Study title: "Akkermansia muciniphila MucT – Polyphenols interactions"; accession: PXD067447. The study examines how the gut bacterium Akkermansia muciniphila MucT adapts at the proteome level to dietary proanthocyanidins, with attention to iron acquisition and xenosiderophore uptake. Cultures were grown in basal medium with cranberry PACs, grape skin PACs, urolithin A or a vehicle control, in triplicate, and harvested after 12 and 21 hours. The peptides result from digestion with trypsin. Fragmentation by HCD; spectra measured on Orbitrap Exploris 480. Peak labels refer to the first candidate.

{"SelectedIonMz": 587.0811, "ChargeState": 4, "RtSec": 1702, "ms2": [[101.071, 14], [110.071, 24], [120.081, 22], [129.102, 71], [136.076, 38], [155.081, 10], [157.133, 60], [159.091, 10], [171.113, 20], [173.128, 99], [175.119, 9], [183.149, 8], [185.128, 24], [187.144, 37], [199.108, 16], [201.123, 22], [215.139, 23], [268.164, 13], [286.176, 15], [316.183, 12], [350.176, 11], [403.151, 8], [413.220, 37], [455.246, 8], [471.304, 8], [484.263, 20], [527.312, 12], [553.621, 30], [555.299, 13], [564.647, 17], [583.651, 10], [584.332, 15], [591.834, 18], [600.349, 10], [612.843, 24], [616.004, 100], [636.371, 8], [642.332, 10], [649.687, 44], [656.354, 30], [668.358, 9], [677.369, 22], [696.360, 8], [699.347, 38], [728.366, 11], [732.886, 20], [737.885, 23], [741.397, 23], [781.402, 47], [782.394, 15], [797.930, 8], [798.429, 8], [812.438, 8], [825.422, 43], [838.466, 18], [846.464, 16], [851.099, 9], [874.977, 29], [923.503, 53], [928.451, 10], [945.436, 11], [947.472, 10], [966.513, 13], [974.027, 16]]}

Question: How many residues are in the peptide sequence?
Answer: It contains 22 residues.

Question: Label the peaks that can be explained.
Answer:
101.071 → immonium Q
157.133 → a_2
159.091 → immonium W
175.119 → y_1
185.128 → b_2
268.164 → b_3-H2O
286.176 → b_3
471.304 → y_4
564.647 → y_15³⁺
583.651 → y_16³⁺
584.332 → y_10²⁺
600.349 → y_5
612.843 → y_11²⁺
616.004 → y_17³⁺
636.371 → b_7-H2O
649.687 → y_18³⁺
677.369 → y_12²⁺
732.886 → y_13-NH3²⁺
741.397 → y_13²⁺
797.930 → y_14²⁺
798.429 → y_14²⁺ iso1
846.464 → y_15²⁺
874.977 → y_16²⁺
923.503 → y_17²⁺
974.027 → y_18²⁺

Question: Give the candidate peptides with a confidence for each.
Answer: AITITPGPIQEGPWGKVEKAPR (confident, 99%)

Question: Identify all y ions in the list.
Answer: y1, y4, y5, y10, y11, y12, y13, y14, y15, y16, y17 and y18.

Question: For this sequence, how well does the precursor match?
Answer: The error is +2.1 ppm relative to the theoretical m/z of 587.0799.

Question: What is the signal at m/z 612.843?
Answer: The ion y_11²⁺ accounts for m/z 612.843: the last 11 residues (GPWGKVEKAPR), charge 2+.

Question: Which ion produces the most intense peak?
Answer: Peak at m/z 616.004, assigned y_17³⁺: the last 17 residues (PGPIQEGPWGKVEKAPR), charge 3+.